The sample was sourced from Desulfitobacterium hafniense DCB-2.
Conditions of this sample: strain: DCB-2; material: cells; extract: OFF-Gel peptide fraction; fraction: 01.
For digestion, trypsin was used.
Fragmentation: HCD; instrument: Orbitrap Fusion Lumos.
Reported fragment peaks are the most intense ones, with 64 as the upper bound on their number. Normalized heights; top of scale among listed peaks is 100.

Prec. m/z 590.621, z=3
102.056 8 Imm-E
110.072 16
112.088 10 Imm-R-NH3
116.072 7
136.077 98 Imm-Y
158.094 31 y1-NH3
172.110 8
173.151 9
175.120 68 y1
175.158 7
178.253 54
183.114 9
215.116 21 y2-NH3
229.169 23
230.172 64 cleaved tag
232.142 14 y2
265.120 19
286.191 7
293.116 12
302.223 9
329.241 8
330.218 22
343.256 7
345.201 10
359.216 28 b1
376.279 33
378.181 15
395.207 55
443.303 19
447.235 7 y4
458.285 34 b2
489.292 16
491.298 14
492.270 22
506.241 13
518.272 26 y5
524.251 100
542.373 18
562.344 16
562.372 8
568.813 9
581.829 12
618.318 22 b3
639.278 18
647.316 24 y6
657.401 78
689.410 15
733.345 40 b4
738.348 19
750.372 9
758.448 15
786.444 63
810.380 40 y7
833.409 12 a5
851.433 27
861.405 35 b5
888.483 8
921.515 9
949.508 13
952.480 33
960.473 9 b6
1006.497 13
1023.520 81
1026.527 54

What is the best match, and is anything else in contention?
[TMT6plex]-EVC[Carbamidomethyl]DQVYEATNGR, very strong, 99%

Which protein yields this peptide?
TRAP dicarboxylate transporter-DctP subunit (Dhaf_1241, B8G183), residues 63 to 75.

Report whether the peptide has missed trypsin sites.
No missed cleavages.

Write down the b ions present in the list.
b1, b2, b3, b4, b5 and b6.

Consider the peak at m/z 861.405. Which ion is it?
The identity of the m/z 861.405 peak is b5: the first 5 residues (EVCDQ), charge 1+.